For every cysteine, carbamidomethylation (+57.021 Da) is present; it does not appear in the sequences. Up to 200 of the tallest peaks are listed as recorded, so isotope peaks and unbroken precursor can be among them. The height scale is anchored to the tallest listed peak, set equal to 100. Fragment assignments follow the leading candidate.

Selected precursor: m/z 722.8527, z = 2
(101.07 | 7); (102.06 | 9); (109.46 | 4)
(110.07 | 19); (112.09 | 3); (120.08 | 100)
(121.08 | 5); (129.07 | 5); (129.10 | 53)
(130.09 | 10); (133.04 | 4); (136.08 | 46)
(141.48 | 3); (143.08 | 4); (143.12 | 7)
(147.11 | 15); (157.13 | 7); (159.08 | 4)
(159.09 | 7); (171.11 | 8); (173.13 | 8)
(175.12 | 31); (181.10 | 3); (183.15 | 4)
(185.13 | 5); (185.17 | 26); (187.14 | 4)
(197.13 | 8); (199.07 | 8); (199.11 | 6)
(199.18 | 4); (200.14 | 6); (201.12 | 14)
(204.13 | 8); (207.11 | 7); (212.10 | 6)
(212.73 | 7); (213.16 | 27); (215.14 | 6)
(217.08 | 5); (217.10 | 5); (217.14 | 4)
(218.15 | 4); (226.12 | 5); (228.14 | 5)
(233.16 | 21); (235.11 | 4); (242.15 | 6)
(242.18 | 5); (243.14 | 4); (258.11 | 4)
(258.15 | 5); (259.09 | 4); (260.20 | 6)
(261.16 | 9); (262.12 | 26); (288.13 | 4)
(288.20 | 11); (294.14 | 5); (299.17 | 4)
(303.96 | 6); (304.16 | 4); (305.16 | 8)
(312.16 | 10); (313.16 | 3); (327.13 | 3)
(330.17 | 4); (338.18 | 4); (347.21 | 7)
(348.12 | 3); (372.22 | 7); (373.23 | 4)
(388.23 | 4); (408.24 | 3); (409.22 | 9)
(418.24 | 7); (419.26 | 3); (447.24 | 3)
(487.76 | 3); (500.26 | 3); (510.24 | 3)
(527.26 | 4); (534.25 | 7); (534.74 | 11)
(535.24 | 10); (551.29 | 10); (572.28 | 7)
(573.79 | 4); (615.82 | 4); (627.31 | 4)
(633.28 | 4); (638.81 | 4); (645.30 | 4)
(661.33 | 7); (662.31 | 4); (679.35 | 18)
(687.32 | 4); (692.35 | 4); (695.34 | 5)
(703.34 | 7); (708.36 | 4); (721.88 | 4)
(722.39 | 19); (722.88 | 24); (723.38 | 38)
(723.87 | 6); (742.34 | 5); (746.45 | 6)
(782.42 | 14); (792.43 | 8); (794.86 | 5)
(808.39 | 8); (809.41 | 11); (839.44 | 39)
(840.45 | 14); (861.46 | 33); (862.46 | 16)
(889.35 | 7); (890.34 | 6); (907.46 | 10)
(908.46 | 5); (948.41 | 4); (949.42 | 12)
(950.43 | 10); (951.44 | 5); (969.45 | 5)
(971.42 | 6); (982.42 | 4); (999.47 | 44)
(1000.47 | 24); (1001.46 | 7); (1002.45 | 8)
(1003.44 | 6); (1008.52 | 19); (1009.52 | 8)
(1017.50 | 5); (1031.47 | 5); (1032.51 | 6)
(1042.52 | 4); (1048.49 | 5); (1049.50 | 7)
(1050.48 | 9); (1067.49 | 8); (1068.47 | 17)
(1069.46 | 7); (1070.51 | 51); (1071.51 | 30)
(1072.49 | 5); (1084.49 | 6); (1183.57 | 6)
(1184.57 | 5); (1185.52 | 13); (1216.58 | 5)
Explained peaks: y(1) = 175.12, y(2) = 338.18, y(3) = 409.22, y(4) = 572.28, y(6) = 782.42, y(7) = 839.44, y(8) = 999.47, y(9) = 1070.51, b(3) = 262.12, imm(R-NH3) = 112.09, imm(F) = 120.08, imm(C(cam)) = 133.04, imm(Y) = 136.08, imm(F) isotope = 121.08, y(7) isotope = 840.45, y(8) isotope = 1000.47, y(9) isotope = 1071.51
Matches:
1. GGFLACGPLYAYR (prob. 99%)
Calculated mass: 1443.6969 Da
Error: -4.2 ppm
From protein: Integrin alpha-1 (Itga1, Q3V3R4)
Residues: 125-137
Species: Mus musculus

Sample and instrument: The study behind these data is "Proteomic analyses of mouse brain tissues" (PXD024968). Species of origin: Mus musculus. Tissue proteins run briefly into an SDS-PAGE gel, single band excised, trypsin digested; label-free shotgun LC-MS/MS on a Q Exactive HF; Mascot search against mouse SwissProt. The digestion used trypsin. Acquired on Q Exactive HF with HCD.